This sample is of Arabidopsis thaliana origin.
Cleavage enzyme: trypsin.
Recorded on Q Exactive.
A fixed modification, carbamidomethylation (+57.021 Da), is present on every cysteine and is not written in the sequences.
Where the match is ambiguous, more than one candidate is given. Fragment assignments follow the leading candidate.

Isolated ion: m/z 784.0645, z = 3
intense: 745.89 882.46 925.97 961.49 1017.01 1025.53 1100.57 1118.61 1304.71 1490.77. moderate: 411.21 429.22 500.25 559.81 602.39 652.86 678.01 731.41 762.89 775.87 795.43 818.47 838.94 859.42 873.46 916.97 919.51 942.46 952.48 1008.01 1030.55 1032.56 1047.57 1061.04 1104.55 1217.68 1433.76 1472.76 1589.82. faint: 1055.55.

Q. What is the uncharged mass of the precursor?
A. (m/z − 1.00728) × 3 = 2349.172 Da.

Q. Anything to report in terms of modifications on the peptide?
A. The answer is no.

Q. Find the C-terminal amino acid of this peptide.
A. Lysine, written K.

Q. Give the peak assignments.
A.
y19^2+ 961.49
y14 1490.77
y18^2+ 925.97
y10 1118.61
y20-NH3^2+ 1017.01
y12 1304.71
y17^2+ 882.46
y20^2+ 1025.53
y14^2+ 745.89
y16^2+ 838.94
y11 1217.68
y22^2+ 1104.55
y9 1047.57
y15 1589.82
y8 919.51
y21^2+ 1061.04
y15^2+ 795.43
y19-H2O^2+ 952.48
y13 1433.76
y7 818.47
y14-H2O 1472.76
y9-NH3 1030.55
y18-H2O^2+ 916.97
y5 602.39
b5-H2O 411.21
y10^2+ 559.81
y12^2+ 652.86
y17-H2O^2+ 873.46
b6 500.25

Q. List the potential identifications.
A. AASAQASSSVGESVAQTSEKDVLK
Assignment confidence: almost certain, 99%
Could also be: none close

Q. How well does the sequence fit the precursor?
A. The m/z should be 784.0626 in theory, so the error is +2.4 ppm.

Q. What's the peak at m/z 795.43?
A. What appears at m/z 795.43 is y15^2+, namely the last 15 residues (VGESVAQTSEKDVLK), charge 2+.

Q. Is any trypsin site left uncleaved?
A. The enzyme failed to cut after K20, giving a count of 1.